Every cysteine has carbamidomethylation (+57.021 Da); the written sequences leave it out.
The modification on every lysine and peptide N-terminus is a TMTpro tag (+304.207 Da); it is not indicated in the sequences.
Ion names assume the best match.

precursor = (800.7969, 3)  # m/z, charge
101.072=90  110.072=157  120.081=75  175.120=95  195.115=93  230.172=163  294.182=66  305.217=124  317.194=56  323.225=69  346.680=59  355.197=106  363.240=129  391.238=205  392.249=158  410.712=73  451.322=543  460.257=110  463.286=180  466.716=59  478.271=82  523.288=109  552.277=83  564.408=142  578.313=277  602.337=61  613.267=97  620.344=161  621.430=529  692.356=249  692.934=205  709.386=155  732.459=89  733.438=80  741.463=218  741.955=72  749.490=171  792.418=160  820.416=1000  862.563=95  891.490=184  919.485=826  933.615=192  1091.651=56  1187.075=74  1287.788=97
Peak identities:
y1 +K 451.32
y2 +I 564.41
y3 +G 621.43
y4 +Q 749.49
y5 +L 862.56
y6 +A 933.62
y10 1287.79
y11 2+ +P 692.93
y12 2+ +P 741.46
b1 +S 392.25
b2 +A 463.29
b3 +D 578.31
b4 +N 692.36
b5 +Q 820.42
b6 +V 919.49
y4-NH3 732.46
a5 792.42
a6 891.49
int PP 195.12
int VPP 294.18
int PVSA 355.20
int VPPP 391.24
int PPPVS 478.27
int PPVSAA 523.29
Q immonium 101.07
intact tag 305.22
Peptide: SADNQVPPPVSAALQGIK
Conf.: 99%
Mods: only the fixed ones
Calculated monoisotopic mass: 2399.3670 Da
Precursor error: +0.8 ppm
Explained intensity: 77%
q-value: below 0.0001
Source protein: HEAT repeat-containing protein 5B (Heatr5b, Q8C547)
Protein positions: 1796-1813
Organism: Mus musculus

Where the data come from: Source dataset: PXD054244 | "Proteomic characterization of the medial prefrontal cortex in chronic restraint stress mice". Organism(s): Mus musculus. Recorded for this sample: material: medial prefrontal cortex. Proteolytic enzyme: trypsin. Data acquired on Orbitrap Fusion Lumos.